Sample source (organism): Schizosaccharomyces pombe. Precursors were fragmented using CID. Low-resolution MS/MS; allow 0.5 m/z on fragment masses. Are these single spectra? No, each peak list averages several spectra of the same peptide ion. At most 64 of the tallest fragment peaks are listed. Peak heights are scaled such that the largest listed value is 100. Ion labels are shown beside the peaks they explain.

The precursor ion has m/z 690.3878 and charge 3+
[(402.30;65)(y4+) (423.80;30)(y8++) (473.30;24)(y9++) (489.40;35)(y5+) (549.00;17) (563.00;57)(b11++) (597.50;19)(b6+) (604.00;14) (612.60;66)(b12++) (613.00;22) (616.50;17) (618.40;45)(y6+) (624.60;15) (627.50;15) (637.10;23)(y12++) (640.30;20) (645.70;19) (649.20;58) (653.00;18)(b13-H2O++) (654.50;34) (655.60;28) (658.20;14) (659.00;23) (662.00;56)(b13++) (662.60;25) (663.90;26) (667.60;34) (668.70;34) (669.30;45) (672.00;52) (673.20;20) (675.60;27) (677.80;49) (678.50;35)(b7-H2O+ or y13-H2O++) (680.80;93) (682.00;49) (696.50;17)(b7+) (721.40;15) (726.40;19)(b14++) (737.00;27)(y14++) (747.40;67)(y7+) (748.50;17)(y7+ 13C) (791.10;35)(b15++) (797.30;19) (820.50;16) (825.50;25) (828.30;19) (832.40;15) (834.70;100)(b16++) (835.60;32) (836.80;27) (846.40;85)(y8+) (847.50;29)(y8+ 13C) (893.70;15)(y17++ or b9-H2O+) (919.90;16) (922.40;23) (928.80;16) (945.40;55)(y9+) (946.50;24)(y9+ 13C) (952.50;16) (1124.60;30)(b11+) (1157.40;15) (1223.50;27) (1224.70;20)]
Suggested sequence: VLAISLVTNNVVVEESPSAK [99%]
Modifications: none
Molecular formula: C91H157N23O31
Intensity explained: 49%
Cleavages seen: 9 of 19